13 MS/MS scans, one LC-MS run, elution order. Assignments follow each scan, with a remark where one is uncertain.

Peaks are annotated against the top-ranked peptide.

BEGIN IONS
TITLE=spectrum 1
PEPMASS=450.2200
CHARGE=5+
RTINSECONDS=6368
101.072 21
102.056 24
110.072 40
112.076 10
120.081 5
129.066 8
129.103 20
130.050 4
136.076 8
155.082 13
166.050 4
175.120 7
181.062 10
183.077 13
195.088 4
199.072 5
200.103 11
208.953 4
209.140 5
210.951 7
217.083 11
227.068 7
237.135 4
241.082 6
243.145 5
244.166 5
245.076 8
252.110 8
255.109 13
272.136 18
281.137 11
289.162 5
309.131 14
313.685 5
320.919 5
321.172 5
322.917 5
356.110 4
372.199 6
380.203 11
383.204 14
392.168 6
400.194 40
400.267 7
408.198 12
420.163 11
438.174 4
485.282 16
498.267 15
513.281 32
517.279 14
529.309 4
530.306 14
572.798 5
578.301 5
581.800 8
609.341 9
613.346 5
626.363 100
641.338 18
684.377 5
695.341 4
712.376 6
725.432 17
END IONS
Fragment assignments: 244.166 (y2); 400.267 (y3); 529.309 (y4); 626.363 (y5); 313.685 (y5^2); 725.432 (y6); 517.279 (y10^2); 581.800 (y11^2); 272.136 (b2); 400.194 (b3); 513.281 (b4); 641.338 (b5); 321.172 (b5^2); 712.376 (b6); 129.103 (y1-H2O); 609.341 (y5-NH3); 572.798 (y11-H2O^2); 255.109 (b2-NH3); 695.341 (b6-NH3); 372.199 (a3); 485.282 (a4); 613.346 (a5); 684.377 (a6); 195.088 (internal-GH); 200.103 (internal-QA); 209.140 (internal-HV-CO); 217.083 (internal-Q[+0.9840]D-CO); 237.135 (internal-HV); 245.076 (internal-Q[+0.9840]D); 252.110 (internal-GGH); 309.131 (internal-GGGH); 383.204 (internal-PER); 101.072 (immonium Q); 102.056 (immonium E); 110.072 (immonium H)
Peptide call: DRQLQAQ[+0.9840]DEEGGGHVPERPK
Estimated probability: 75%
Also possible: DRQLQAQDEEGGGHVPERPK as its M+1 isotope 25%
Protein match: Lymphocyte-specific protein 1 (LSP1, P33241)

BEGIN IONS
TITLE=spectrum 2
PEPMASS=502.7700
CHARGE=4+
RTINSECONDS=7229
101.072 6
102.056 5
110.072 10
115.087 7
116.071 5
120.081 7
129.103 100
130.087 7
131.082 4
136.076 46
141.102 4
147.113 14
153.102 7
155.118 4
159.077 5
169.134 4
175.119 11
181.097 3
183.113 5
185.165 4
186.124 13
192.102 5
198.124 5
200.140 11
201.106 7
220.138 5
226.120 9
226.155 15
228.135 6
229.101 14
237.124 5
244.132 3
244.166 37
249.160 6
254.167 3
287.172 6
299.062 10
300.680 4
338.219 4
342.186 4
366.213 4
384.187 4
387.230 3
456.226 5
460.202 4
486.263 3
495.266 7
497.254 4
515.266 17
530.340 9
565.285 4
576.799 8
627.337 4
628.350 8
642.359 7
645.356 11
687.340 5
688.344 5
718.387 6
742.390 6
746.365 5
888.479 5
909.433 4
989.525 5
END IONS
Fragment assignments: 147.113 (y1); 244.166 (y2); 645.356 (y6); 387.230 (y7^2); 888.479 (y8); 989.525 (y9); 495.266 (y9^2); 576.799 (y10^2); 159.077 (b2); 287.172 (b3); 515.266 (b5); 628.350 (b6); 742.390 (b7); 129.103 (y1-H2O); 130.087 (y1-NH3); 226.155 (y2-H2O); 486.263 (y9-H2O^2); 366.213 (b4-H2O); 497.254 (b5-H2O); 131.082 (a2); 342.186 (internal-PMI); 456.226 (internal-PMIN); 460.202 (internal-TDKD); 136.076 (immonium Y)
Peptide call: TGKPMINLYTDKDTGKPK as its M+1 isotope
Estimated probability: 90%
Modified residues: none
Protein match: TATA-binding protein-associated factor 2N (TAF15, Q92804)

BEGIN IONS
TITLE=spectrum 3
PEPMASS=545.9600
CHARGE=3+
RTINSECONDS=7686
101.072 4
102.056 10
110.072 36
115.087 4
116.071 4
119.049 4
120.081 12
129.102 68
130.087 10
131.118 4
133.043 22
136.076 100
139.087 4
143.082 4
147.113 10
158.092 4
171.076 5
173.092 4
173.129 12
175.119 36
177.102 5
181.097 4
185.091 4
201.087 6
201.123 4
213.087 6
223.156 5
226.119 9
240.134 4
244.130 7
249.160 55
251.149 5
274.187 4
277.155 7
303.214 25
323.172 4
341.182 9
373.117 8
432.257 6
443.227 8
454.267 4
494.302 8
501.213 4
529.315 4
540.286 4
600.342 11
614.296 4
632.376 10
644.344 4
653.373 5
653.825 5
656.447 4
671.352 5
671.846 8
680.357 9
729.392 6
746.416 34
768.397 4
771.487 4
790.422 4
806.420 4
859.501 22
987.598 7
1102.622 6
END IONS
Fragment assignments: 175.119 (y1); 303.214 (y2); 432.257 (y3); 632.376 (y5); 746.416 (y6); 859.501 (y7); 987.598 (y8); 494.302 (y8^2); 1102.622 (y9); 600.342 (y10^2); 680.357 (y11^2); 277.155 (b2); 158.092 (y1-NH3); 729.392 (y6-NH3); 671.352 (y11-H2O^2); 671.846 (y11-NH3^2); 249.160 (a2); 540.286 (precursor-NH3^3); 173.129 (internal-SI-CO); 185.091 (internal-PD-CO); 201.123 (internal-SI); 213.087 (internal-PD); 244.130 (internal-DK); 341.182 (internal-PDK); 373.117 (internal-C[+57.0215]PD); 454.267 (internal-PDKI); 501.213 (internal-C[+57.0215]PDK); 102.056 (immonium E); 133.043 (immonium C(cam)); 136.076 (immonium Y)
Peptide call: YIC[+57.0215]PDKINSIEKR
Estimated probability: 90%
Modified residues: carbamidomethylation on C3
Protein match: E3 ubiquitin-protein ligase DTX3L (DTX3L, Q8TDB6)

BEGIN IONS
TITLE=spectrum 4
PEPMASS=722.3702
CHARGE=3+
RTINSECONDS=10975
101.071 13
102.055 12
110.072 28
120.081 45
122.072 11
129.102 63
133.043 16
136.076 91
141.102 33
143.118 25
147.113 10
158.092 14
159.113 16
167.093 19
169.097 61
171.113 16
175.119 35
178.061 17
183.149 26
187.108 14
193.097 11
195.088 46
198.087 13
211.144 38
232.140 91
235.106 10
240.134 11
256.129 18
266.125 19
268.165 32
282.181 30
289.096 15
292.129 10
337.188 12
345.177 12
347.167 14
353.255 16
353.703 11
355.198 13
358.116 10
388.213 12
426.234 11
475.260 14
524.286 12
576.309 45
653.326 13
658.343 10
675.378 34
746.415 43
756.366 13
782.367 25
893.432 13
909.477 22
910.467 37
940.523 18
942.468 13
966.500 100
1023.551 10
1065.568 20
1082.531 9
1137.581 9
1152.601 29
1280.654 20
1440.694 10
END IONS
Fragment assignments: 175.119 (y1); 232.140 (y2); 347.167 (y3); 475.260 (y4); 576.309 (y5); 675.378 (y6); 746.415 (y7); 909.477 (y8); 966.500 (y9); 1065.568 (y10); 1152.601 (y11); 1280.654 (y13); 1440.694 (y14); 756.366 (y15^2); 211.144 (b2); 282.181 (b3); 942.468 (b10); 158.092 (y1-NH3); 524.286 (y10-H2O^2); 1082.531 (b12-H2O); 183.149 (a2); 141.102 (internal-PA-CO); 143.118 (internal-AV-CO); 159.113 (internal-VS-CO); 169.097 (internal-PA); 171.113 (internal-AV); 187.108 (internal-VS); 235.106 (internal-YA); 268.165 (internal-PAV); 289.096 (internal-AC[+57.0215]G); 292.129 (internal-GYA); 345.177 (internal-TKD); 355.198 (internal-PAVS); 133.043 (immonium C(cam)); 136.076 (immonium Y)
Peptide call: LPAVSSVAC[+57.0215]GASVGYAVTKDGR
Estimated probability: 99%
Modified residues: carbamidomethylation on C9
Protein match: Regulator of chromosome condensation (RCC1, P18754)

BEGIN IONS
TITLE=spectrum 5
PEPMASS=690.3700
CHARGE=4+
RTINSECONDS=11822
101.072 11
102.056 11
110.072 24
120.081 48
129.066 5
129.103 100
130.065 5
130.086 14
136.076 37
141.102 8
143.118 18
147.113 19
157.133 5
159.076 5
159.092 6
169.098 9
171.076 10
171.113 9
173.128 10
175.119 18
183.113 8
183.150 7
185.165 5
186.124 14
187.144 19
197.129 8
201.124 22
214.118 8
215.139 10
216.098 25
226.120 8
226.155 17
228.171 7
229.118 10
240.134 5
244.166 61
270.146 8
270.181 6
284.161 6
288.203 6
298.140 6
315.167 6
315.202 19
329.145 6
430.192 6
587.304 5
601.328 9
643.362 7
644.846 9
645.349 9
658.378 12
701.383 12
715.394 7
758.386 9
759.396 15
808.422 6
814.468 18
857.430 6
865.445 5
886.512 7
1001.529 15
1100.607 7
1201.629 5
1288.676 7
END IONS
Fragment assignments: 147.113 (y1); 244.166 (y2); 315.202 (y3); 1001.529 (y9); 1100.607 (y10); 601.328 (y11^2); 1288.676 (y12); 644.846 (y12^2); 701.383 (y13^2); 808.422 (y15^2); 228.171 (b2); 658.378 (b6); 814.468 (b8); 129.103 (y1-H2O); 130.086 (y1-NH3); 226.155 (y2-H2O); 857.430 (y16-NH3^2); 270.181 (internal-VGI); 101.072 (immonium Q); 102.056 (immonium E); 645.349 (y12^2 M+1)
Peptide call: VKISTEVGITN[+0.9840]VDLSTVDKDQSIAPK
Estimated probability: 65%
Also possible: VKISTEVGITNVDLSTVDKDQSIAPK as its M+1 isotope 35%
Protein match: Dolichyl-diphosphooligosaccharide--protein glycosyltransferase subunit 2 (RPN2, P04844)

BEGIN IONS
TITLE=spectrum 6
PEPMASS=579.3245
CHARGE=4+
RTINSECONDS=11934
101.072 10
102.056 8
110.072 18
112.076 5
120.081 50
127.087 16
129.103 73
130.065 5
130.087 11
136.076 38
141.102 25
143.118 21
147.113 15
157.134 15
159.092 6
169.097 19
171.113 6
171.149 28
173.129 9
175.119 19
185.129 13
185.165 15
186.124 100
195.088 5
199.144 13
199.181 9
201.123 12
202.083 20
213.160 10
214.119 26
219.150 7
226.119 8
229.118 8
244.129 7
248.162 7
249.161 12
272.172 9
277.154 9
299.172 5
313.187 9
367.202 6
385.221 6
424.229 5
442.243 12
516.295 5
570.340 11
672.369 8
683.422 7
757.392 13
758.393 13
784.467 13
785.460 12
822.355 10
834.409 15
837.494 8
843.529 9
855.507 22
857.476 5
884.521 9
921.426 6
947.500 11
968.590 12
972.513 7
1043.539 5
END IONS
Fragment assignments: 147.113 (y1); 248.162 (y2); 385.221 (y3); 442.243 (y4); 570.340 (y5); 683.422 (y6); 784.467 (y7); 855.507 (y8); 968.590 (y9); 214.119 (b2); 313.187 (b3); 129.103 (y1-H2O); 130.087 (y1-NH3); 424.229 (y4-H2O); 837.494 (y8-H2O); 757.392 (b14-NH3^2); 186.124 (a2); 101.072 (immonium Q); 102.056 (immonium E); 110.072 (immonium H); 120.081 (immonium F)
Peptide call: NVVVFDKSSEQILATLKGHTK
Estimated probability: 99%
Modified residues: none
Protein match: Pre-mRNA-processing factor 19 (PRPF19, Q9UMS4)

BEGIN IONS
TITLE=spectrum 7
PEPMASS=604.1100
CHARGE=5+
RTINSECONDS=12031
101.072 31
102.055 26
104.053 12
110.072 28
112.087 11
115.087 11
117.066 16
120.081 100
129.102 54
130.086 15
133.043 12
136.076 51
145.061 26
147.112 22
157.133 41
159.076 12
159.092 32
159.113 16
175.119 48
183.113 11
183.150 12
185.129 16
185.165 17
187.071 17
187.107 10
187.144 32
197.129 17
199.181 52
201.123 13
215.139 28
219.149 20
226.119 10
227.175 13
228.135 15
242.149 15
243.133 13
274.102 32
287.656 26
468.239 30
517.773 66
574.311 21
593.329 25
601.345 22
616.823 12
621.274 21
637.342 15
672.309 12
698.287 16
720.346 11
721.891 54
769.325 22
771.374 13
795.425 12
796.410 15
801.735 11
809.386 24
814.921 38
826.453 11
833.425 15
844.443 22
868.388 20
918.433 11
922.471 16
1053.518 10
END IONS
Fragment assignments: 175.119 (y1); 574.311 (y4); 287.656 (y4^2); 468.239 (y7^2); 517.773 (y8^2); 795.425 (y14^2); 145.061 (b2); 274.102 (b3); 672.309 (y5-NH3); 771.374 (y6-NH3); 117.066 (a2); 228.135 (internal-GAV); 242.149 (internal-LGA); 101.072 (immonium Q); 102.055 (immonium E); 110.072 (immonium H); 112.087 (immonium R-NH3); 120.081 (immonium F); 136.076 (immonium Y)
Peptide call: SGEIVQEYDRHLGAVNTIVFVDENRR
Estimated probability: 90%
Modified residues: none
Protein match: Pre-mRNA-processing factor 17 (CDC40, O60508)

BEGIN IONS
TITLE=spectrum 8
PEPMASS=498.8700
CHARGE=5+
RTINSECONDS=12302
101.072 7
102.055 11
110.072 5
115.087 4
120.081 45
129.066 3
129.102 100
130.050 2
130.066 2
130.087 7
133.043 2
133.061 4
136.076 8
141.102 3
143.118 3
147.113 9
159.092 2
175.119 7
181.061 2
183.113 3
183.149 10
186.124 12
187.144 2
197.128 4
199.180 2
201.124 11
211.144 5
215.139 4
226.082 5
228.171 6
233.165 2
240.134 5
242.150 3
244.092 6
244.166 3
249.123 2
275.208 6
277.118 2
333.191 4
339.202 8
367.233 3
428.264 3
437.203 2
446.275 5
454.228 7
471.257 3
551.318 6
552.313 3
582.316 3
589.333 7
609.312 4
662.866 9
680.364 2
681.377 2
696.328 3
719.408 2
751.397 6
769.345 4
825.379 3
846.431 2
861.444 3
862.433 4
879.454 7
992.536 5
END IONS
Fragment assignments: 147.113 (y1); 275.208 (y2); 551.318 (y4); 680.364 (y5); 751.397 (y6); 879.454 (y7); 992.536 (y8); 589.333 (y10^2); 662.866 (y11^2); 719.408 (y12^2); 228.171 (b2); 129.102 (y1-H2O); 130.087 (y1-NH3); 861.444 (y7-H2O); 862.433 (y7-NH3); 552.313 (y9-NH3^2); 211.144 (b2-NH3); 454.228 (b8-NH3^2); 333.191 (internal-FGK); 339.202 (internal-PLQ); 446.275 (internal-LFGK); 101.072 (immonium Q); 102.055 (immonium E); 120.081 (immonium F)
Peptide call: VKPLQDQN[+0.9840]ELFGKIQAEFEKK
Estimated probability: 35%
Also possible: VKPLQ[+0.9840]DQNELFGKIQAEFEKK 25%; VKPLQDQ[+0.9840]NELFGKIQAEFEKK 25%; VKPLQDQNELFGKIQAEFEKK as its M+1 isotope 5%
Protein match: Splicing factor 3A subunit 3 (SF3A3, Q12874)

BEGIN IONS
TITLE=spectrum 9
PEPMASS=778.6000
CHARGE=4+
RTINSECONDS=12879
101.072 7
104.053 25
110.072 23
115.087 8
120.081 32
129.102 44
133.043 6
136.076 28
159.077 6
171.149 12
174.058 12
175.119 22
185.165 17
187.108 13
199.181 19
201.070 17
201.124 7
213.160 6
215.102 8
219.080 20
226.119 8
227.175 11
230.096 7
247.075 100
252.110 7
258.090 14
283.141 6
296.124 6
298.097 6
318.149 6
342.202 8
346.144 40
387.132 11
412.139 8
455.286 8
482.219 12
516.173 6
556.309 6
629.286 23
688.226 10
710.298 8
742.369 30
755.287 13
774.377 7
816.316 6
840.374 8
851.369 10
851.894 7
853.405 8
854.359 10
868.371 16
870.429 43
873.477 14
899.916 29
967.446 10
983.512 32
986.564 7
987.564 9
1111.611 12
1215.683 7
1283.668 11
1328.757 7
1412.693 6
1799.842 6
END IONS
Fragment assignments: 175.119 (y1); 482.219 (y3); 629.286 (y4); 742.369 (y5); 870.429 (y6); 983.512 (y7); 1111.611 (y8); 556.309 (y8^2); 1283.668 (y10); 1412.693 (y11); 899.916 (y14^2); 247.075 (b2); 346.144 (b3); 710.298 (b19^3); 853.405 (y6-NH3); 219.080 (a2); 318.149 (a3); 159.077 (internal-GT); 187.108 (internal-DV-CO); 215.102 (internal-DV); 230.096 (internal-PC[+57.0215]-CO); 258.090 (internal-PC[+57.0215]); 298.097 (internal-C[+57.0215]H); 387.132 (internal-PC[+57.0215]E); 516.173 (internal-PC[+57.0215]EE); 688.226 (internal-PC[+57.0215]EEGD); 101.072 (immonium Q); 104.053 (immonium M); 110.072 (immonium H); 120.081 (immonium F); 133.043 (immonium C(cam))
Peptide call: MDVVGTGQC[+57.0215]HN[+0.9840]IPC[+57.0215]EEGDKLQLFC[+57.0215]FR
Estimated probability: 45%
Also possible: MDVVGTGQ[+0.9840]C[+57.0215]HNIPC[+57.0215]EEGDKLQLFC[+57.0215]FR 25%; MDVVGTGQC[+57.0215]HNIPC[+57.0215]EEGDKLQLFC[+57.0215]FR as its M+1 isotope 15%
Protein match: Gamma-interferon-inducible protein 16 (IFI16, Q16666)

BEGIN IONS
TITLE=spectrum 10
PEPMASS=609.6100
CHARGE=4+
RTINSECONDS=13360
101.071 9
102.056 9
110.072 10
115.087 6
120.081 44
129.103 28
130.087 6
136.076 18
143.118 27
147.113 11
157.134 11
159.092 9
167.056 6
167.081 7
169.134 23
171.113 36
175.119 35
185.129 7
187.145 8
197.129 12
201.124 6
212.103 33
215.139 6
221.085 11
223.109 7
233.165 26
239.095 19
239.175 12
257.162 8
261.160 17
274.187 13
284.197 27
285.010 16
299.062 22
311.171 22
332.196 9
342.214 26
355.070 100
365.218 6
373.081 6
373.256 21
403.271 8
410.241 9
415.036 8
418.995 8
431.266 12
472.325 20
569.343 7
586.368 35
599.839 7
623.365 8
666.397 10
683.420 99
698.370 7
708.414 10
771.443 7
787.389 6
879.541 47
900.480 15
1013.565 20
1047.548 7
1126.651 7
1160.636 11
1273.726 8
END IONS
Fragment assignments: 175.119 (y1); 274.187 (y2); 373.256 (y3); 472.325 (y4); 586.368 (y5); 683.420 (y6); 342.214 (y6^2); 879.541 (y8); 171.113 (b2); 284.197 (b3); 431.266 (b4); 257.162 (y2-NH3); 569.343 (y5-NH3); 666.397 (y6-NH3); 143.118 (a2); 403.271 (a4); 157.134 (internal-AI-CO); 169.134 (internal-PV-CO); 185.129 (internal-AI); 197.129 (internal-PV); 212.103 (internal-PN); 233.165 (internal-IF-CO); 261.160 (internal-IF); 311.171 (internal-VPN); 332.196 (internal-AIF); 410.241 (internal-VPNV); 101.071 (immonium Q); 102.056 (immonium E); 120.081 (immonium F)
Peptide call: VAIFIEKTKDGQILPVPNVVVR
Estimated probability: 90%
Modified residues: none
Protein match: Protein RCC2 (RCC2, Q9P258)

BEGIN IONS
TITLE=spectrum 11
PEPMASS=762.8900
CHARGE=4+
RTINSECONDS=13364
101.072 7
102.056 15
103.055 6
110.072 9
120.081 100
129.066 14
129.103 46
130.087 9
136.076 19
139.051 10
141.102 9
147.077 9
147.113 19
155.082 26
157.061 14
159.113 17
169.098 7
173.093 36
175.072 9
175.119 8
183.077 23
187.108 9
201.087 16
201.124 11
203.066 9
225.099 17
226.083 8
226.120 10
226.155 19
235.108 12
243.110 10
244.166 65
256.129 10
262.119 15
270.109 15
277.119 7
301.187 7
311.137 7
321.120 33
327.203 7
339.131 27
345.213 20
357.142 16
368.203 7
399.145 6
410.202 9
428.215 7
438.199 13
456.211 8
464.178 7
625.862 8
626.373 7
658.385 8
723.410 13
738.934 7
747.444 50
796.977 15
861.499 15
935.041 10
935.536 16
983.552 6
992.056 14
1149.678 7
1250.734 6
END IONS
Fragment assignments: 147.113 (y1); 244.166 (y2); 345.213 (y3); 658.385 (y6); 747.444 (y13^2); 796.977 (y14^2); 861.499 (y15^2); 935.041 (y16^2); 992.056 (y17^2); 201.087 (b2); 129.103 (y1-H2O); 130.087 (y1-NH3); 226.155 (y2-H2O); 327.203 (y3-H2O); 738.934 (y13-NH3^2); 183.077 (b2-H2O); 270.109 (b3-H2O); 357.142 (b4-H2O); 456.211 (b5-H2O); 102.056 (a1); 173.093 (a2); 147.077 (internal-SS-CO); 157.061 (internal-SS-H2O); 159.113 (internal-SV-CO); 169.098 (internal-SV-H2O); 175.072 (internal-SS); 187.108 (internal-SV); 203.066 (internal-SD); 243.110 (internal-NQ); 262.119 (internal-FN); 277.119 (internal-FE); 368.203 (internal-PNR); 428.215 (internal-EIAN); 464.178 (internal-SDFN); 101.072 (immonium Q); 120.081 (immonium F); 935.536 (y16^2 M+1)
Peptide call: EASSVSDFNQNFEVPNRIIEIANKTPK as its M+1 isotope
Estimated probability: 60%
Also possible: EASSVSDFN[+0.9840]QNFEVPNRIIEIANKTPK 20%; EASSVSDFNQ[+0.9840]NFEVPNRIIEIANKTPK 10%
Protein match: Myeloid cell nuclear differentiation antigen (MNDA, P41218)

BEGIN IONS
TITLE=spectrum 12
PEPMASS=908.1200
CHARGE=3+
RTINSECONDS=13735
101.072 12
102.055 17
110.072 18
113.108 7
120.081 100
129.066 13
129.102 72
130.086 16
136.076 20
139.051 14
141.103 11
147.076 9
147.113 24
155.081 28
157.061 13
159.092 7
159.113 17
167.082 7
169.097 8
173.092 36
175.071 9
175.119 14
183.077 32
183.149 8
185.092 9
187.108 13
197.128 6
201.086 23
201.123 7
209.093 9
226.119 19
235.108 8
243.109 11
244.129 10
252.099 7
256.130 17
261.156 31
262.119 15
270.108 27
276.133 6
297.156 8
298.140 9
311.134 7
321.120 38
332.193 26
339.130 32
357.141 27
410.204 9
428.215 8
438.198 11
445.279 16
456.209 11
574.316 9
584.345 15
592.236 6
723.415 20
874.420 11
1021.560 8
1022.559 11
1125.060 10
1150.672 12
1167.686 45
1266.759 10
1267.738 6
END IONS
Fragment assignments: 147.113 (y1); 261.156 (y2); 332.193 (y3); 445.279 (y4); 574.316 (y5); 1167.686 (y10); 584.345 (y10^2); 1266.759 (y11); 1125.060 (y19^2); 201.086 (b2); 129.102 (y1-H2O); 130.086 (y1-NH3); 244.129 (y2-NH3); 1150.672 (y10-NH3); 183.077 (b2-H2O); 270.108 (b3-H2O); 357.141 (b4-H2O); 456.209 (b5-H2O); 102.055 (a1); 173.092 (a2); 147.076 (internal-SS-CO); 157.061 (internal-SS-H2O); 159.113 (internal-SV-CO); 169.097 (internal-SV-H2O); 175.071 (internal-SS); 187.108 (internal-SV); 197.128 (internal-VP); 243.109 (internal-QN); 262.119 (internal-NF); 428.215 (internal-EIAN); 723.415 (internal-PNRIIE); 101.072 (immonium Q); 120.081 (immonium F)
Peptide call: EASSVSDFN[+0.9840]QNFEVPNRIIEIANK
Estimated probability: 30%
Also possible: EASSVSDFNQN[+0.9840]FEVPNRIIEIANK 25%; EASSVSDFNQ[+0.9840]NFEVPNRIIEIANK 20%; EASSVSDFNQNFEVPNRIIEIANK as its M+1 isotope 15%
Protein match: Myeloid cell nuclear differentiation antigen (MNDA, P41218)

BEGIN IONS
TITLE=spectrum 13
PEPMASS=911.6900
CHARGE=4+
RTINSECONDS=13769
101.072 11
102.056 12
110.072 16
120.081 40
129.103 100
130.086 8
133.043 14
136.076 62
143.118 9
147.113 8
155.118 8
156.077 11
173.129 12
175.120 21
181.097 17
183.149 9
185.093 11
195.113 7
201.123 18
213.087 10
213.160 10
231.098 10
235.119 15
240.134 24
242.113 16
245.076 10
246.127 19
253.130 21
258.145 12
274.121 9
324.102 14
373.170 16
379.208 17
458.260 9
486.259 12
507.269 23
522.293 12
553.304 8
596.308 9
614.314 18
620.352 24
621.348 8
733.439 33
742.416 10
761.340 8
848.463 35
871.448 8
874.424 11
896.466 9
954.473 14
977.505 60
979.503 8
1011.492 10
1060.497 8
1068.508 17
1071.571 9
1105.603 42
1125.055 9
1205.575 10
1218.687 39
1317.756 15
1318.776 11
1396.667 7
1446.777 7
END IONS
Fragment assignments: 175.120 (y1); 379.208 (y3); 507.269 (y4); 620.352 (y5); 733.439 (y6); 848.463 (y7); 977.505 (y8); 1105.603 (y9); 553.304 (y9^2); 1218.687 (y10); 1317.756 (y11); 1446.777 (y12); 896.466 (y15^2); 1011.492 (y17^2); 1068.508 (y18^2); 1125.055 (y19^2); 258.145 (b2); 373.170 (b3); 486.259 (b4); 614.314 (b5); 742.416 (b6); 871.448 (b7); 1071.571 (b9); 240.134 (b2-H2O); 235.119 (b4-NH3^2); 596.308 (b5-H2O); 458.260 (a4); 173.129 (internal-TV-CO); 201.123 (internal-TV); 213.087 (internal-ET-H2O); 213.160 (internal-VL); 231.098 (internal-ET); 245.076 (internal-ED); 246.127 (internal-C[+57.0215]L-CO); 274.121 (internal-C[+57.0215]L); 324.102 (internal-YC[+57.0215]); 101.072 (immonium Q); 102.056 (immonium E); 120.081 (immonium F); 133.043 (immonium C(cam)); 136.076 (immonium Y)
Peptide call: KEDIQKETVYC[+57.0215]LNDDDETEVLKEDIIQGFR as its M+1 isotope
Estimated probability: 85%
Modified residues: carbamidomethylation on C11
Protein match: X-ray repair cross-complementing protein 5 (XRCC5, P13010)

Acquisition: The sample under study is from Homo sapiens. Sample conditions: material: peripheral blood mononuclear cells; treatment: inflammatory stimulation; extract: nuclear proteins; method: Q Exactive LC-MS/MS. The protease here was trypsin. These are HCD spectra.